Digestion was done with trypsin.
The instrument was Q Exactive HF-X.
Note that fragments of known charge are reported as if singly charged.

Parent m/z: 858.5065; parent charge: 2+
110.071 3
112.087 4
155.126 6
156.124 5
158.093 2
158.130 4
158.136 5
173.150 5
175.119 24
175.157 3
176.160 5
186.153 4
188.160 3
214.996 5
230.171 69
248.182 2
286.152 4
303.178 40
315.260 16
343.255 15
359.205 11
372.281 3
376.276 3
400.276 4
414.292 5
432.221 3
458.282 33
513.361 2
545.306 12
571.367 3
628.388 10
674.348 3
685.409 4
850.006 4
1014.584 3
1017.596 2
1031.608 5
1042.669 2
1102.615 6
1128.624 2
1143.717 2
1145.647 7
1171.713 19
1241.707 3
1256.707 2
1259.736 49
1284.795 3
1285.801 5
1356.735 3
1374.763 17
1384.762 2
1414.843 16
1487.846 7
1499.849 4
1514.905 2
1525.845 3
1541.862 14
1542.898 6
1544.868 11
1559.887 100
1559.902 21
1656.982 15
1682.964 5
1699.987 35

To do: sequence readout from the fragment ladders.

The precursor has m/z 858.5065 and charge 2+, which gives a neutral mass of 1714.998 Da.

y ladder, read from the C-terminal end, beginning with water plus a proton (19.018):
y1 175.119: +156.101 = R
y2 303.178: +128.059 = Q
y3 432.221: +129.043 = E
y4 545.306: +113.085 = L/I
y5 674.348: +129.042 = E
y6 1031.608: +357.260 = K(+229.16)
y7 1145.647: +114.039 = N
Remaining mass between the last y ion and MH+: 570.36 = an unassigned stretch

b ladder, read from the N-terminal end, beginning with a proton (1.007):
b1 343.255: +342.248 = L/I with the terminal +229.16
b2 458.282: +115.027 = D
b3 571.367: +113.085 = L/I
b4 685.409: +114.042 = N
b5 1042.669: +357.260 = K(+229.16)
b6 1171.713: +129.044 = E
b7 1284.795: +113.082 = L/I
From: last b ion; to: whole peptide (MH+ - H2O); difference: 413.20 = an unassigned stretch

Answer: the peptide is (+229.16)-IDINK(+229.16)EIEQR, with calculated mass 1714.998 Da. The steps do not tell L from I, so the letters chosen there are not shown by the ladders.

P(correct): 0.99
Peak assignments:
112.087 → imm. R-NH3
158.093 → y1-NH3
175.119 → y1
230.171 → intact tag
286.152 → y2-NH3
303.178 → y2
315.260 → a1
343.255 → b1
432.221 → y3
458.282 → b2
545.306 → y4
571.367 → b3
674.348 → y5
685.409 → b4
1014.584 → y6-NH3
1031.608 → y6
1042.669 → b5
1128.624 → y7-NH3
1143.717 → a6
1145.647 → y7
1171.713 → b6
1241.707 → y8-NH3
1284.795 → b7
1356.735 → y9-NH3